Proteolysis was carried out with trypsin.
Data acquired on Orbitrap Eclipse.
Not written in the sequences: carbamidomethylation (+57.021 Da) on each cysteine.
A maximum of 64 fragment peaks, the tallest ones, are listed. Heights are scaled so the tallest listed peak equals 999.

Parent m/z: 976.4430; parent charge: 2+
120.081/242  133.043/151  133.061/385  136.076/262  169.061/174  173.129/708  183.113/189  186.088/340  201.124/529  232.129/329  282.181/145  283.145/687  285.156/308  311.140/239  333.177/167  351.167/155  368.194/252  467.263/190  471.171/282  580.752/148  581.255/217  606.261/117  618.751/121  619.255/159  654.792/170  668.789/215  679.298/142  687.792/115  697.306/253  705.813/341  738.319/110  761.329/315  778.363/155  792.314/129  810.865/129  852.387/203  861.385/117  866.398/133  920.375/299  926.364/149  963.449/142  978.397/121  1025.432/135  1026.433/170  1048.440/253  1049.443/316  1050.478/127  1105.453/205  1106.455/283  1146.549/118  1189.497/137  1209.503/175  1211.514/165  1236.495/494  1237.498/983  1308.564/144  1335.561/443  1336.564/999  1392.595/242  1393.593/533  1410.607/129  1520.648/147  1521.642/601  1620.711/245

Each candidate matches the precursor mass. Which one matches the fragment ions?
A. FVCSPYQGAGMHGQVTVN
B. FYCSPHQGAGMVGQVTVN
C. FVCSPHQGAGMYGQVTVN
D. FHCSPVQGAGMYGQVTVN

Candidate B, FYCSPHQGAGMVGQVTVN.

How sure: 99%
Labelled peaks: 133.061: y1+, 232.129: y2+, 333.177: y3+, 311.140: b2+, 471.171: b3+, 792.314: b6+, 920.375: b7+, 1048.440: b9+, 1105.453: b10+, 1236.495: b11+, 618.751: b11++, 1335.561: b12+, 1392.595: b13+, 1520.648: b14+, 687.792: b13-H2O++, 283.145: a2+, 186.088: int(GAG), 285.156: int(VGQ), 120.081: F immonium, 133.043: C(cam) immonium, 136.076: Y immonium, 619.255: b11++ iso1, 1049.443: b9+ iso1